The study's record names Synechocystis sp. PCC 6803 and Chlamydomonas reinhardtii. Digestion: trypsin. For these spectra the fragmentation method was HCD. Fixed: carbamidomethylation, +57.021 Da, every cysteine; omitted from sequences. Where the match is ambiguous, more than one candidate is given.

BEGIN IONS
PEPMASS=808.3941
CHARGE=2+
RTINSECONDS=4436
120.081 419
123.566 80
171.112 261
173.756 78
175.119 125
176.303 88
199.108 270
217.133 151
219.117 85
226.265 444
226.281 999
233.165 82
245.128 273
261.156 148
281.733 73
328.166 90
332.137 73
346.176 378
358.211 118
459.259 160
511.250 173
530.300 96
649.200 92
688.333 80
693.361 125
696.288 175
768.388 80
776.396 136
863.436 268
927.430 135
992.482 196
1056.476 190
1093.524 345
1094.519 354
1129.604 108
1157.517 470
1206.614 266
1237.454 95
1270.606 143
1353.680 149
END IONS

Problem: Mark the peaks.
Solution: 175.119: y(1) +R, 530.300: y(4) +QNL, 693.361: y(5) +Y, 927.430: y(7) +SM[Oxidation], 1056.476: y(8) +E, 1157.517: y(9) +T, 1270.606: y(10) +L, 199.108: b(2) +TP, 346.176: b(3) +F, 459.259: b(4) +L, 863.436: y(7)-CH4SO, 992.482: y(8)-CH4SO, 1093.524: y(9)-CH4SO, 1206.614: y(10)-CH4SO, 1353.680: y(11)-CH4SO, 328.166: b(3)-H2O, 171.112: a(2), 776.396: p-CH4SO++, 358.211: PFL internal, 120.081: immonium F, 1094.519: y(9)-CH4SO isotope

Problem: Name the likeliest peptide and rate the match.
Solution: TPFLTESM[Oxidation]YQNLR
Probability correct: 0.99

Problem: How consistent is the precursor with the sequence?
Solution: Theory gives m/z 808.3929; the error is then +1.5 ppm.

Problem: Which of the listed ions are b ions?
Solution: b2, b3 and b4.

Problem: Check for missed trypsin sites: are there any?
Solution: It has none.